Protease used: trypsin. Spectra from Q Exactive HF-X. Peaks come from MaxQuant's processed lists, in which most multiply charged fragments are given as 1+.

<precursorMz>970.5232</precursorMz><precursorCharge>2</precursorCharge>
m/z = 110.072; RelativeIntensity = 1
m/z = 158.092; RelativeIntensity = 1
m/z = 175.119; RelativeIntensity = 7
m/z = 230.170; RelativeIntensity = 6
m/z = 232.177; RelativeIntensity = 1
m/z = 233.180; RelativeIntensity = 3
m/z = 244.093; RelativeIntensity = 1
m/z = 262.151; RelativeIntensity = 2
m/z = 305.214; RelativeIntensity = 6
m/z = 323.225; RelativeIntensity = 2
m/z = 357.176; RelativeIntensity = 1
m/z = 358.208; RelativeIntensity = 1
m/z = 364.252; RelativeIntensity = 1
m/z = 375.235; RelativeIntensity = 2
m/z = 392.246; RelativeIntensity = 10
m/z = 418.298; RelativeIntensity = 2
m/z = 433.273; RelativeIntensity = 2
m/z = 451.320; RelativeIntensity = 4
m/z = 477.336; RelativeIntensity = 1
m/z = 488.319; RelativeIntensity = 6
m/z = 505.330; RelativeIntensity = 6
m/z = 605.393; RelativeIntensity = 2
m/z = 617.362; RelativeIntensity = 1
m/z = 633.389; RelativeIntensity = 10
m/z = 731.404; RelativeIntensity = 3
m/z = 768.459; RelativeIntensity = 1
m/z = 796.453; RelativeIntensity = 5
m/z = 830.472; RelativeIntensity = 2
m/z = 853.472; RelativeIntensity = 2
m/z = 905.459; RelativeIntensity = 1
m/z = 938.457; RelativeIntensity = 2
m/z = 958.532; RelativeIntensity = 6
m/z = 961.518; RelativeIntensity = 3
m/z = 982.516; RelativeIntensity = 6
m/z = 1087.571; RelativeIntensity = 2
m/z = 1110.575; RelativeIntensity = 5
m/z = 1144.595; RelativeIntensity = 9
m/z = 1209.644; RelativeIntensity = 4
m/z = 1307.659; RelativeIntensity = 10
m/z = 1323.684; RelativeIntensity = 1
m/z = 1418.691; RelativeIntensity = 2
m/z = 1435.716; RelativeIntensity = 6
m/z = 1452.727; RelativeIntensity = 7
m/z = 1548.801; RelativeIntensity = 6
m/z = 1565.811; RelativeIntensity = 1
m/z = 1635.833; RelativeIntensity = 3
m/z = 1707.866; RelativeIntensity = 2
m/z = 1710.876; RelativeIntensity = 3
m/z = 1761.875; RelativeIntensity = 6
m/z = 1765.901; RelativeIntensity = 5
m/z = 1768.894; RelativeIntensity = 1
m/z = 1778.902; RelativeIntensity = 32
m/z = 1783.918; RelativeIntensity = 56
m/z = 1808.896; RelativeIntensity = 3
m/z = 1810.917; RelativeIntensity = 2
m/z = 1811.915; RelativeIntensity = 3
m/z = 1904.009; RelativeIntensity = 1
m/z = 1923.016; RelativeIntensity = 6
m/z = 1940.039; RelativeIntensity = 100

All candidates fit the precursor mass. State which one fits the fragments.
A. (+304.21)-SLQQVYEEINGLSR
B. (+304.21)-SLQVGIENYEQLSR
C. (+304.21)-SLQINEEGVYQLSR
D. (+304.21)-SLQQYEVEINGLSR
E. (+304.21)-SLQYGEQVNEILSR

E
Series b and y, matched ions: 11 for A, 11 for B, 11 for C, 11 for D and 24 for E.

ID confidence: 99%
Ion assignments: 158.092 y1-17, 175.119 y1, 262.151 y2, 305.214 intact tag, 357.176 int(EQV), 358.208 y3-17, 364.252 a1, 375.235 y3, 392.246 b1, 477.336 a2, 488.319 y4, 505.330 b2, 605.393 a3, 617.362 y5, 633.389 b3, 731.404 y6, 768.459 a4, 796.453 b4, 830.472 y7, 853.472 b5, 958.532 y8, 961.518 parent-18^2+, 982.516 b6, 1087.571 y9, 1110.575 b7, 1144.595 y10, 1209.644 b8, 1307.659 y11, 1323.684 b9, 1418.691 y12-17, 1435.716 y12, 1452.727 b10, 1548.801 y13, 1565.811 b11, 1940.039 parent